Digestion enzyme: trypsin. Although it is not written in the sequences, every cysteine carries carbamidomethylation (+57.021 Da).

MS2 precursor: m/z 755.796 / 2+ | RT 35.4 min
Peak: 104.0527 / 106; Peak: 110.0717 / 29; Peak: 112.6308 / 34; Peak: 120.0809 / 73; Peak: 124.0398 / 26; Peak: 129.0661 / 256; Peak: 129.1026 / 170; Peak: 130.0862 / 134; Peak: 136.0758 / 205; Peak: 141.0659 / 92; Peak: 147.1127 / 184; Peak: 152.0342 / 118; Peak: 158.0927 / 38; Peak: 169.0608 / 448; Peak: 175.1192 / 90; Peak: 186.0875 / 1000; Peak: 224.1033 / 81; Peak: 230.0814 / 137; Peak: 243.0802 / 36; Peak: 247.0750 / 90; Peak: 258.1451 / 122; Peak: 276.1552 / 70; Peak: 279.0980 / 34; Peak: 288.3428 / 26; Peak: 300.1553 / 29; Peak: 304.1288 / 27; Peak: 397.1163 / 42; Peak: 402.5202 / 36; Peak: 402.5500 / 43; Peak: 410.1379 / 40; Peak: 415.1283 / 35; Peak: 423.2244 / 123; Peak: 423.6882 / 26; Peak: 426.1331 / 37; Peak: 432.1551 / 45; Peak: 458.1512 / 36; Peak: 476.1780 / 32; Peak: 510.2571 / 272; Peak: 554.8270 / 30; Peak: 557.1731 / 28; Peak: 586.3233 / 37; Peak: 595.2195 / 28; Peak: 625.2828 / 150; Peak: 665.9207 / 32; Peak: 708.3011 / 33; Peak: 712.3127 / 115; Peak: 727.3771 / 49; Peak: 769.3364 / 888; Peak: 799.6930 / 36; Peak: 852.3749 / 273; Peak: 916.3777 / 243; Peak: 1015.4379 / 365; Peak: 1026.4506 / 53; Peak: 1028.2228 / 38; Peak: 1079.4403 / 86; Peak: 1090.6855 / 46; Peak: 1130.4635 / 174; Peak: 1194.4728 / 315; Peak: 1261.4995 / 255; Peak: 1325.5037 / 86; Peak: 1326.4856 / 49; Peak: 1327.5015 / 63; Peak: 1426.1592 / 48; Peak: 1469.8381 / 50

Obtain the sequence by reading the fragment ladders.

At charge 2+, a precursor m/z of 755.796 gives a neutral mass of 1509.577 Da.

Start at 19.018 (water plus a proton) and follow the y series from the C-terminus:
y1 147.1127: +128.0949 = K
y2 276.1552: +129.0425 = E
y3 423.2244: +147.0692 = F
y4 510.2571: +87.0327 = S
y5 625.2828: +115.0257 = D
y6 712.3127: +87.0299 = S
y7 769.3364: +57.0237 = G
y8 916.3777: +147.0413 = M(+15.99)
y9 1079.4403: +163.0626 = Y
y10 1194.4728: +115.0325 = D
y11 1325.5037: +131.0309 = M
Delta mass, final y ion to intact peptide (MH+): 185.08 = a gap that may be A + N, or G + Q (this step gives no order)

The b-ion series, read from the N-terminus, with a start of 1.007 (one proton):
b2 186.0875: +185.0802 = a gap that may be A + N, or G + Q (this step gives no order)
b4 432.1551: +246.0676 = a gap that may be D + M (this step gives no order)
b5 595.2195: +163.0644 = Y

The steps fix {185.0802}MDYM(ox)GSDSFEK, where a mass stands for residues that they leave open.

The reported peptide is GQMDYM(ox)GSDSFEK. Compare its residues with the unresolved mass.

GQ accounts for the 185.0802 gap (calc. 185.080).
Its calculated mass is 1509.575 Da, and the precursor gives 1509.577.

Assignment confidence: 0.99
Annotated peaks: {"immonium M": 104.0527, "immonium F": 120.0809, "y1-H2O": 129.1026, "y1-NH3": 130.0862, "immonium Y": 136.0758, "y1": 147.1127, "a2": 158.0927, "b2-NH3": 169.0608, "b2": 186.0875, "MD internal": 247.0750, "y2-H2O": 258.1451, "y2": 276.1552, "DY internal": 279.0980, "MDY internal": 410.1379, "b4-NH3": 415.1283, "y3": 423.2244, "DYM(ox) internal": 426.1331, "b4": 432.1551, "y4": 510.2571, "MDYM(ox) internal": 557.1731, "b5": 595.2195, "y5": 625.2828, "y6": 712.3127, "y7": 769.3364, "y8-CH4SO": 852.3749, "y8": 916.3777, "y9-CH4SO": 1015.4379, "y9": 1079.4403, "y10-CH4SO": 1130.4635, "y10": 1194.4728, "y11-CH4SO": 1261.4995, "y11": 1325.5037}